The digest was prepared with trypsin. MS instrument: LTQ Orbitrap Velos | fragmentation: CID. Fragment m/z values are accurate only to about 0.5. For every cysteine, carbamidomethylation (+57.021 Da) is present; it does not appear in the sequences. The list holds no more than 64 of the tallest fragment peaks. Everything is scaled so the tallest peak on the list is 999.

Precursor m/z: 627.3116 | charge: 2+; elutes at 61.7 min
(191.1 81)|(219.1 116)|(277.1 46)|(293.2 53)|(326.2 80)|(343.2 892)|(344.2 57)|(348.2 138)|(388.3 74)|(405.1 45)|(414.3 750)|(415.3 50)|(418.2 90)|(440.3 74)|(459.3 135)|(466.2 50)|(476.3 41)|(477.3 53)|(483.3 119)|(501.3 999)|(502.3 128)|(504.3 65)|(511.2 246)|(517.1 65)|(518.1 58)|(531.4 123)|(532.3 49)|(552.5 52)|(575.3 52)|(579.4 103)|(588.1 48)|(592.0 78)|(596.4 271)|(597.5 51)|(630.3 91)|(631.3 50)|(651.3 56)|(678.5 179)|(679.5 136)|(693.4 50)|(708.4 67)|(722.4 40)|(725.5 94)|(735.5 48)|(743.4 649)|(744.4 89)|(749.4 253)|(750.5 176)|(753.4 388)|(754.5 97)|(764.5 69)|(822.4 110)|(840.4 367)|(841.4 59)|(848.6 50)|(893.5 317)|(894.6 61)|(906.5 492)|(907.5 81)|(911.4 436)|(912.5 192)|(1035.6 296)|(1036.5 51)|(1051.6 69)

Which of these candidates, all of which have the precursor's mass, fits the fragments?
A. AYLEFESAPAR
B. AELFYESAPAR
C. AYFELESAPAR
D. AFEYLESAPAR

D
b and y ions matched in the spectrum: 11 for A, 8 for B, 10 for C and 15 for D.

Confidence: 99%
Assignments:
191.1	a2+
219.1	b2+
326.2	y3-NH3+
343.2	y3+
348.2	b3+
414.3	y4+
415.3	y4+ M+1
483.3	a4+ or y5-H2O+
501.3	y5+
502.3	y5+ M+1
511.2	b4+
592.0	y10++
630.3	y6+
631.3	y6+ M+1
735.5	b6-H2O+
743.4	y7+
744.4	y7+ M+1
753.4	b6+
754.5	b6+ M+1
822.4	b7-H2O+
840.4	b7+
841.4	b7+ M+1
893.5	b8-H2O+
894.6	b8-H2O+ M+1
906.5	y8+
907.5	y8+ M+1
911.4	b8+
912.5	b8+ M+1
1035.6	y9+
1036.5	y9+ M+1
1051.6	a10+